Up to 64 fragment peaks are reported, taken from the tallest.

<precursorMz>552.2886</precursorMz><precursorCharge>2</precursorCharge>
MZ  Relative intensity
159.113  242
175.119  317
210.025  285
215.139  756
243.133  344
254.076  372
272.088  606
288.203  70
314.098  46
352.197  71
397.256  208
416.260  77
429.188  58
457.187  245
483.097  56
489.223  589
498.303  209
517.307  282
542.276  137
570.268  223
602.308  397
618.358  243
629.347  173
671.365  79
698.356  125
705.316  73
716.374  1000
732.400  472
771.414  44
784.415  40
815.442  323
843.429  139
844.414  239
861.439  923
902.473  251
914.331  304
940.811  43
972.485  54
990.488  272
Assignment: LEENTTQLR
Confidence: 0.99
Modifications: none | Elemental formula: C45H78N14O18 | Monoisotopic mass: 1102.5619 Da | Bonds covered: 8 of 8 | Observed mass: 1102.563 Da | Order taken from the database: none
Marked peaks: y1 = 175.119, y2 = 288.203, y3 = 416.260, y4 = 517.307, y5 = 618.358, y6 = 732.400, y7 = 861.439, y8 = 990.488, b2 = 243.133, y7-H2O = 843.429, y7-NH3 = 844.414, y8-H2O = 972.485, a2 = 215.139

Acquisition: This one is from Salmo salar. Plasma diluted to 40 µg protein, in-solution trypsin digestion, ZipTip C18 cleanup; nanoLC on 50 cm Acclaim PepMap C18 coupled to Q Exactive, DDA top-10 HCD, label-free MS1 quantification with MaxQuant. Sample conditions: material: blood plasma. The protease used was trypsin. For these measurements the instrument was Q Exactive.